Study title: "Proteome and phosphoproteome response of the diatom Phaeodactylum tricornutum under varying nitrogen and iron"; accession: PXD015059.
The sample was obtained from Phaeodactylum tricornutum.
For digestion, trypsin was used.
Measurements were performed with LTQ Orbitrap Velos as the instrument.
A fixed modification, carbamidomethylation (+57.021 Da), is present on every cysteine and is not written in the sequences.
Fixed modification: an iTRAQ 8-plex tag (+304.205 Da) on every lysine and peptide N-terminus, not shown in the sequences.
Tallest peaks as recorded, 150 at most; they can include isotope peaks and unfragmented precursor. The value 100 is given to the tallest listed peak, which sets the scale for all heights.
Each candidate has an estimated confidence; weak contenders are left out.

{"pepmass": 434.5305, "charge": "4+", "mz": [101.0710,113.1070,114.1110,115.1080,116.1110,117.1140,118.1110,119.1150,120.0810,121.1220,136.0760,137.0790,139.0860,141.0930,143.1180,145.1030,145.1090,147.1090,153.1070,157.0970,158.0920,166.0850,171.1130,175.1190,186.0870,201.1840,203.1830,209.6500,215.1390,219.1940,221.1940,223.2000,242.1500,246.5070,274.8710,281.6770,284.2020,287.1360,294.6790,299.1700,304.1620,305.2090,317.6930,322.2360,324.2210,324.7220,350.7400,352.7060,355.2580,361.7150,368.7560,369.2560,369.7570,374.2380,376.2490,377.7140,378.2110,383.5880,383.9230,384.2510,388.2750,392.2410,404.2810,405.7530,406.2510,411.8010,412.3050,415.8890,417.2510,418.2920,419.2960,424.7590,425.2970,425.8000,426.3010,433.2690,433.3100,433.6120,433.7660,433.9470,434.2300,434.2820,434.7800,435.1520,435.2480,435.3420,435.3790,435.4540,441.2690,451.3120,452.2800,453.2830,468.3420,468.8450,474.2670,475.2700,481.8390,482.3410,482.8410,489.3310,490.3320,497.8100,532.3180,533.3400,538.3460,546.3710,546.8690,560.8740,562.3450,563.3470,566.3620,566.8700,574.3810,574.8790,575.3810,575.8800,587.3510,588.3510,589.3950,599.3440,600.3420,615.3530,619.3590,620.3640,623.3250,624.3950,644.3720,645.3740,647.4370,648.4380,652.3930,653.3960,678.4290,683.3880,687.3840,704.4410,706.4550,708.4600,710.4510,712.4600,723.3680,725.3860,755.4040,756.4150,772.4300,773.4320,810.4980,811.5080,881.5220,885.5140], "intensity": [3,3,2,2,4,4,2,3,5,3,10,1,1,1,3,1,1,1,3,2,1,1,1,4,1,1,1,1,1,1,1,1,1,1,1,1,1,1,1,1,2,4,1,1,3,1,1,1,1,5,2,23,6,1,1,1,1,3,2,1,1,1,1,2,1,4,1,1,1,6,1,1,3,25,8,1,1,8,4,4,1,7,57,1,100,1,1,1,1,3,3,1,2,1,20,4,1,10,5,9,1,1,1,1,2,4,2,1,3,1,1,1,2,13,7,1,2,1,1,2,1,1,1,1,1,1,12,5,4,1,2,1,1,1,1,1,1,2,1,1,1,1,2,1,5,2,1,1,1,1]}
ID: KILQGIGIER (0.99)
Modifications: only the fixed ones | Bonds covered: 9 of 9 | Organism: Phaeodactylum tricornutum
Annotation:
- Imm-Q, 101.0710
- reporter, 113.1070
- reporter, 114.1110
- reporter, 115.1080
- reporter, 116.1110
- reporter, 117.1140
- reporter, 118.1110
- reporter, 119.1150
- reporter, 121.1220
- internal-GI-CO, 143.1180
- y1-NH3, 158.0920
- internal-GI, 171.1130
- y1, 175.1190
- internal-QG, 186.0870
- internal-LQ, 242.1500
- y2-NH3, 287.1360
- internal-LQG, 299.1700
- y2, 304.1620
- b1^2, 369.2560
- b1^2 13C, 369.7570
- y7-H2O^2, 377.7140
- y7-NH3^2, 378.2110
- y3, 417.2510
- b2^2, 425.8000
- b2^2 13C, 426.3010
- y4, 474.2670
- y4 13C, 475.2700
- b3^2, 482.3410
- b3^2 13C, 482.8410
- b4^2, 546.3710
- b4^2 13C, 546.8690
- b5-NH3^2, 566.3620
- b5^2, 574.8790
- b5^2 13C, 575.3810
- b5^2 13C2, 575.8800
- y5, 587.3510
- y5 13C, 588.3510
- y6, 644.3720
- y6 13C, 645.3740
- y7-NH3, 755.4040
- y7, 772.4300
- y7 13C, 773.4320
- y8, 885.5140